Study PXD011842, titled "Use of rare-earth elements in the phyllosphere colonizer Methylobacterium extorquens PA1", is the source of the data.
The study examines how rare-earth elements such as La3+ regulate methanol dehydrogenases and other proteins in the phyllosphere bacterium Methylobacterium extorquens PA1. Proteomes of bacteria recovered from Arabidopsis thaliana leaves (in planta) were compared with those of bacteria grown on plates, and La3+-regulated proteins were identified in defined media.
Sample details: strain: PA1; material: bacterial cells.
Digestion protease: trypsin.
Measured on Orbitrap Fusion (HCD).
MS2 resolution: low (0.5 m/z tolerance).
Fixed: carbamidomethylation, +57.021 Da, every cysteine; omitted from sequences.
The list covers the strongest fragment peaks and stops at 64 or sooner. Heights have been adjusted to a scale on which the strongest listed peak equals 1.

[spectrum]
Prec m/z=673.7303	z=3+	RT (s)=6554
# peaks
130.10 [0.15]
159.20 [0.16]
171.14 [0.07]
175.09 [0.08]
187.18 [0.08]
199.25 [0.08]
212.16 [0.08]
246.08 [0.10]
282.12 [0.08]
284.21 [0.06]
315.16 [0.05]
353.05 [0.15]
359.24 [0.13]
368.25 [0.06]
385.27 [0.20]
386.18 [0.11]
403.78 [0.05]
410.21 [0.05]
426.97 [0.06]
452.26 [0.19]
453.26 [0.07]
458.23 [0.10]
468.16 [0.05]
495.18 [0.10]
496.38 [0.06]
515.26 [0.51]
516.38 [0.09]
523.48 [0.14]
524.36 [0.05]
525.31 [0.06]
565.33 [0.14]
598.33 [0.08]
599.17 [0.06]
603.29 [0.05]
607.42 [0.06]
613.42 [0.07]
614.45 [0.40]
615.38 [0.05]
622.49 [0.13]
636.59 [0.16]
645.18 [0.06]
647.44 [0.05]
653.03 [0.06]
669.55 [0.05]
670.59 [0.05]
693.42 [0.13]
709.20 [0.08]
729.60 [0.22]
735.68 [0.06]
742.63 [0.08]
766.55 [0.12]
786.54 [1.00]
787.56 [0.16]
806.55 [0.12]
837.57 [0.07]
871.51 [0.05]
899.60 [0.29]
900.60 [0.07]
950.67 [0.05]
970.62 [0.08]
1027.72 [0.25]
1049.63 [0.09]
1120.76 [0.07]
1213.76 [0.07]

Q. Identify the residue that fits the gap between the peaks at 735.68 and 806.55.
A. The spacing comes out at 70.87. That corresponds to alanine (A), residue mass 71.04.

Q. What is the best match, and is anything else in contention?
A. LGLPALAVAWGAIGDVGVLAR
Chance of being right: 99%

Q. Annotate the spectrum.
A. 159.20 = immonium W | 171.14 = b(2) | 175.09 = y(1) | 246.08 = y(2) | 284.21 = b(3) | 359.24 = y(3) | 452.26 = b(5) | 453.26 = b(5) isotope | 458.23 = y(4) | 515.26 = y(5) | 516.38 = y(5) isotope | 525.31 = b(11) 2+ | 565.33 = b(6) | 607.42 = y(12) 2+ | 614.45 = y(6) | 615.38 = y(6) isotope | 636.59 = b(7) | 729.60 = y(7) | 735.68 = b(8) | 786.54 = y(8) | 787.56 = y(8) isotope | 806.55 = b(9) | 899.60 = y(9) | 900.60 = y(9) isotope | 970.62 = y(10) | 1027.72 = y(11) | 1049.63 = b(11) | 1120.76 = b(12) | 1213.76 = y(12)

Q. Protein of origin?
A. Putative fatty acid synthase multidomain protein (RkpA-like wcbR-like) (TK0001_4078, A0A2N9ATX9), residues 2253 to 2273 (shared; other genes: 1).

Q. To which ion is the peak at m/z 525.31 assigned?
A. m/z 525.31 is assigned as b(11) 2+, that is, the first 11 residues (LGLPALAVAWG), charge 2+.

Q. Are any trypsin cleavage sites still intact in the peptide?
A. No site was missed.